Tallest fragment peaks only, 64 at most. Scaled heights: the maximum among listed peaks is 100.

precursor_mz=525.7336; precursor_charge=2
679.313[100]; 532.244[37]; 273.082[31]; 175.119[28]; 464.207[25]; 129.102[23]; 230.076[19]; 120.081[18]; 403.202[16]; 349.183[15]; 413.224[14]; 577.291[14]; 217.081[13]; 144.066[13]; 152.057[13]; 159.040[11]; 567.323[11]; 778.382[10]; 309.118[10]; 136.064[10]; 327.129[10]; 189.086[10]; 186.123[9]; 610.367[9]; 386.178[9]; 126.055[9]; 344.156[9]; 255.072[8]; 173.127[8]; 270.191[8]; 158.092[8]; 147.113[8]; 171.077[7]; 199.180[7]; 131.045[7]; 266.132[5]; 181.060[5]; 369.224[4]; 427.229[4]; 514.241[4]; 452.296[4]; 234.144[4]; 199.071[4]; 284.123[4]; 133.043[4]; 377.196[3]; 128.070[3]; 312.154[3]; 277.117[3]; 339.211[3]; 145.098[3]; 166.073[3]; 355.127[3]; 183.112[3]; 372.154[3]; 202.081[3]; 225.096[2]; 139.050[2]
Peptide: [Carbamyl]-DNVFENNR (0.90)
Mods: carbamylation on the N-terminus
Molecular formula: C42H63N15O17
Error: +0.0 ppm
Intensity explained: 47%
Bond coverage: 6 of 7
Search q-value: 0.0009
Precursor neutral mass: 1049.453 Da
Order taken from the database: none
Fragment ions:
120.081 imm(F)
131.045 a1
158.092 y1-NH3
159.040 b1
175.119 y1
255.072 b2-H2O
273.082 b2
277.117 int(FE)
344.156 a3
355.127 b3-NH3
372.154 b3
386.178 y3-NH3
403.202 y3
532.244 y4
679.313 y5
778.382 y6

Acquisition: In terms of species, the sample is from Homo sapiens. Conditions of this sample: material: cancer cell line. Digestion enzyme: trypsin. Source instrument: Q Exactive Plus.